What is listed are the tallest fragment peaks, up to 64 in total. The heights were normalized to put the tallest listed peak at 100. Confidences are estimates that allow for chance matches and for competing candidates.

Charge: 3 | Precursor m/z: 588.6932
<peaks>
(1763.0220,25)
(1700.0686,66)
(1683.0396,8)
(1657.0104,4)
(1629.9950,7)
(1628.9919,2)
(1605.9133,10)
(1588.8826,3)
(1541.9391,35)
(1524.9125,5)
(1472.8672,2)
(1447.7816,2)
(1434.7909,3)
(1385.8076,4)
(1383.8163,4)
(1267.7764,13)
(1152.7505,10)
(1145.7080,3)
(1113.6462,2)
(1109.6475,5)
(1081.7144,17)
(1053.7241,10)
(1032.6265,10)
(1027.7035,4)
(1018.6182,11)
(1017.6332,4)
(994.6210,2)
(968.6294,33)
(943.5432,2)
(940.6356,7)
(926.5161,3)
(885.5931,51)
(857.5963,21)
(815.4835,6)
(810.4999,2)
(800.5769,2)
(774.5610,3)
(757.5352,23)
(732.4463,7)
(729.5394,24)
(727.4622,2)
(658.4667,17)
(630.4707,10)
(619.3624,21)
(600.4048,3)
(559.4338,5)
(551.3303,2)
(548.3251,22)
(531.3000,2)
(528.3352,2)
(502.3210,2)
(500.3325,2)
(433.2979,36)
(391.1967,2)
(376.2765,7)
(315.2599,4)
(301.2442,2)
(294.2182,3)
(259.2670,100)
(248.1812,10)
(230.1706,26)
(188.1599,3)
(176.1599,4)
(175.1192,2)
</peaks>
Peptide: [TMT6plex]-K[TMT6plex]AVQM[Oxidation]LAN[Deamidated]GK[TMT6plex] - very high
Modifications: a TMT 6/10/11-plex tag on the N-terminus, a TMT 6/10/11-plex tag on K1, oxidation on M5, deamidation on N8 and a TMT 6/10/11-plex tag on K10
Formula: C69[13C]12H141N16[15N]3O21S
Calculated mass: 1763.0584 Da
Precursor error: -0.3 ppm
Intensity explained: 50%
Bond coverage: 9 of 9
Protein: Glycine betaine transport ATP-binding protein OpuAA (opuAA, P46920)
Residues: 25-34
Organism: Bacillus subtilis
Stretches of unproven order: none
Peak annotations: {"230.17": "tag ion", "294.22": "b1^2+", "376.28": "y1", "433.30": "y2", "531.30": "y3-NH3", "548.33": "y3", "559.43": "a1", "619.36": "y4", "630.47": "a2", "658.47": "b2", "729.54": "a3", "732.45": "y5", "757.54": "b3", "815.48": "y6-CH4SO", "857.60": "a4", "885.59": "b4", "943.54": "y7-CH4SO", "968.63": "b5-CH4SO", "1032.63": "b5", "1081.71": "b6-CH4SO", "1113.65": "y9-CH4SO", "1145.71": "b6", "1152.75": "b7-CH4SO", "1267.78": "b8-CH4SO"}

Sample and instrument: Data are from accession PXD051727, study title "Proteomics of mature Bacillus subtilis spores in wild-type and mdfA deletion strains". The analysed material came from Bacillus subtilis PY79. Experimental condition: strain: PY79; material: mature spores; extract: high pH reversed-phase peptide fraction; fraction: 6. Proteolysis was carried out with trypsin. The spectra were recorded on Orbitrap Fusion.